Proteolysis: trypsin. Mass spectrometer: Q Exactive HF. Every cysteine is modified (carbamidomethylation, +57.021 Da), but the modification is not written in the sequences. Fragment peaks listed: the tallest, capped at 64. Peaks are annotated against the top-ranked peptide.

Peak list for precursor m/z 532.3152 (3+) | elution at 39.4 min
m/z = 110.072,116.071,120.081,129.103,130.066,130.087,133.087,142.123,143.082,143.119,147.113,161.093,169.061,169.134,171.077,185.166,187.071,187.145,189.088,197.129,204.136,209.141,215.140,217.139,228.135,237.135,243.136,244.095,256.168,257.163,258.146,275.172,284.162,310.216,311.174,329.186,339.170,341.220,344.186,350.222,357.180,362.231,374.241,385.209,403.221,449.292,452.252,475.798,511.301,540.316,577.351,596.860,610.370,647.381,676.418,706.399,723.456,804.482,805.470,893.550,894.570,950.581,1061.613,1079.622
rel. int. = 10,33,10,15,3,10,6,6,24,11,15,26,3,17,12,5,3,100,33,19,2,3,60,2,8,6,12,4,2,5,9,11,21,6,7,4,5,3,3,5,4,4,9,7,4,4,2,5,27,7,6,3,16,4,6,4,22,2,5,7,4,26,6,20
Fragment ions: 187.15 int(TI-CO), 215.14 int(TI), 189.09 b2, 511.30 y4, 161.09 a2, 950.58 y9, 723.46 y6, 284.16 b3-H2O, 1079.62 y10, 197.13 int(TI-H2O), 610.37 y5, 129.10 y1-H2O, 147.11 y1, 243.14 int(LE), 171.08 b2-H2O, 275.17 y2, 130.09 y1-NH3, 110.07 imm(H), 374.24 y3, 258.15 y2-NH3, 228.14 int(VQ), 540.32 y10++, 893.55 y8, 385.21 b4-H2O, 237.14 int(VH), 1061.61 y10-H2O, 350.22 int(LVH), 257.16 y2-H2O, 475.80 y9++, 449.29 int(LVHV), 403.22 b4, 357.18 int(LEGG), 244.10 int(EGG), 647.38 y12++, 362.23 y6++, 209.14 int(VH-CO), 341.22 int(GGIL), 169.06 int(EG-H2O), 596.86 y11++, 187.07 int(EG)
Call: STITLEGGILVHVQK, 0.90
Mods: none
Elemental formula: C71H123N19O22
Calculated mass: 1593.9090 Da
Precursor error: +9.2 ppm
Intensity explained: 76%
Bond coverage: 12 of 14
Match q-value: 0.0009
Measured neutral mass: 1593.924 Da